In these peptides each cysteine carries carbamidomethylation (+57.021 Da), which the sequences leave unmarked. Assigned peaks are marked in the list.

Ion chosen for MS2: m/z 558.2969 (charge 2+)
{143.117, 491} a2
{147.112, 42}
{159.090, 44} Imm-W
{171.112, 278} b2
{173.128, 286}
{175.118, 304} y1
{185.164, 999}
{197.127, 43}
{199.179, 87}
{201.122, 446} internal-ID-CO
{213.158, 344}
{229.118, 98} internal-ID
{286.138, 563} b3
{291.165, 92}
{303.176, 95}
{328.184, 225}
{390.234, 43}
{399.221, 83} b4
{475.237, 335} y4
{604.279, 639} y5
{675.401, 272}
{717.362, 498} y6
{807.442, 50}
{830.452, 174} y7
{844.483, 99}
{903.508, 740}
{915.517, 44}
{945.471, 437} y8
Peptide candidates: {"GIDLIQ(+0.98)GWGR": 0.99}
Elemental formula: C50H78N14O15
Calculated monoisotopic mass: 1114.5771 Da
Matched intensity: 56%
Cleavages seen: 6 of 9
Neutral mass: 1114.579 Da
Order taken from the database: G1-I2, G7-G9

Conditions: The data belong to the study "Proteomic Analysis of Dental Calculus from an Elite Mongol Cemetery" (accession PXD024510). Recorded for this sample: organism: Homo sapiens; material: dental calculus (archaeological); extract: SP3 protein extraction, trypsin digest. Proteins were proteolysed with trypsin. MS instrument: Q Exactive.